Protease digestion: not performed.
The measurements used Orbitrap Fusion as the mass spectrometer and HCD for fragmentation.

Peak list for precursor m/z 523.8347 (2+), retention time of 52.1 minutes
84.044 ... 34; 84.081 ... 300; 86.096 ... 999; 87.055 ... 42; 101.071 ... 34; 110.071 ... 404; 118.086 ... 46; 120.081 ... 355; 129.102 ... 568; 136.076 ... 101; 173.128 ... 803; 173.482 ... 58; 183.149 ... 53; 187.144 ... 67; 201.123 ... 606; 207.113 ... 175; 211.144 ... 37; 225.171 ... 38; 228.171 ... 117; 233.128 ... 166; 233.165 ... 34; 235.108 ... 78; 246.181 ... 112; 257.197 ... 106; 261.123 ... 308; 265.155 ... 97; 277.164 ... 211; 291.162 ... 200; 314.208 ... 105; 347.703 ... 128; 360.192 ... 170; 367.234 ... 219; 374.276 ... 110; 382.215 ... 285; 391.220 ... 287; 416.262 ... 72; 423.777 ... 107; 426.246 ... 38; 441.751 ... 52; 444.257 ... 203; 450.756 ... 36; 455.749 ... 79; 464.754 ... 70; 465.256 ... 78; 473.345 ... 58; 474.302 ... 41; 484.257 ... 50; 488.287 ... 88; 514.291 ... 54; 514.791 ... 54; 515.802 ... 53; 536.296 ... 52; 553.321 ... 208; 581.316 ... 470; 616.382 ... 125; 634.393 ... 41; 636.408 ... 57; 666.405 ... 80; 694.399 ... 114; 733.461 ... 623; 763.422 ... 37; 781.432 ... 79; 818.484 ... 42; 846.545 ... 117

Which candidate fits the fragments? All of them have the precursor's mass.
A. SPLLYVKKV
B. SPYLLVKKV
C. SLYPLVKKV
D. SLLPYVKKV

SLLPYVKKV, candidate D. b and y ions matched to peaks: 5 for A, 4 for B, 7 for C and 11 for D.

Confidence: 99%
Interpreted peaks: immonium L/I (86.096) | a2 (173.128) | y6 (733.461) | b2 (201.123) | immonium K-NH3 (84.081) | y6²⁺ (367.234) | int(PYV) (360.192) | int(PYVKK) (616.382) | y7 (846.545) | y2-H2O (228.171) | y2 (246.181) | y3 (374.276) | y7²⁺ (423.777) | b3 (314.208) | immonium Y (136.076) | int(PYVK) (488.287) | y4 (473.345) | y5 (636.408) | y1 (118.086)